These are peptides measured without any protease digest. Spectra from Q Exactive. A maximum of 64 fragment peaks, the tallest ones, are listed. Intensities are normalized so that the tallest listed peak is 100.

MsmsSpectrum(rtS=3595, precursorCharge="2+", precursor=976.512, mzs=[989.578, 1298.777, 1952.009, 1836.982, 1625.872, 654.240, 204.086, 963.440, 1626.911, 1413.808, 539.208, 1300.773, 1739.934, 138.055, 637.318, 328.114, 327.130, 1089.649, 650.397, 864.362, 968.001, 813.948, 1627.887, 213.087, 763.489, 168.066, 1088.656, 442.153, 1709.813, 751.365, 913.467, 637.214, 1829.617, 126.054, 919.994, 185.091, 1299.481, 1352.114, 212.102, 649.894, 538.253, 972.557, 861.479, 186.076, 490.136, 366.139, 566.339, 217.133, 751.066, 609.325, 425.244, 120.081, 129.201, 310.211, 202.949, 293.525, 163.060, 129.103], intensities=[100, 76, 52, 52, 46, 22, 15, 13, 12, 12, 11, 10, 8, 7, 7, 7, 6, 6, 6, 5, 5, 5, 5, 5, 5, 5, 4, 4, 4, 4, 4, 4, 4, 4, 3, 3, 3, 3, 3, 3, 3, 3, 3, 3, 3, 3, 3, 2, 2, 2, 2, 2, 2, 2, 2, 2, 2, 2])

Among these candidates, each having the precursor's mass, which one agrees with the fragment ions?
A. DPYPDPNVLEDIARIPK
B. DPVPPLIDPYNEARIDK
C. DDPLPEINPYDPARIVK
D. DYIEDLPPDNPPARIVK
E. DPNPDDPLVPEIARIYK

E, namely DPNPDDPLVPEIARIYK. Matched ions (b and y): 3 for A, 3 for B, 4 for C, 1 for D and 15 for E.

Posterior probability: 0.99
Peak annotations:
650.397: y5
763.489: y6 +I
989.578: y8 +PE
1088.656: y9 +V
1298.777: y11 +PL
649.894: y11++
1413.808: y12 +D
1625.872: y14 +PD
1739.934: y15 +N
1836.982: y16 +P
213.087: b2 +DP
327.130: b3 +N
539.208: b5 +PD
654.240: b6 +D
963.440: b9 +PLV
129.103: y1-H2O
972.557: y8-NH3
637.214: b6-NH3
185.091: a2
968.001: parent-NH3++
1952.009: parent
212.102: internal-PN
310.211: internal-PLV
328.114: internal-PDD
442.153: internal-NPDD
538.253: internal-PDDPL
637.318: internal-PDDPLV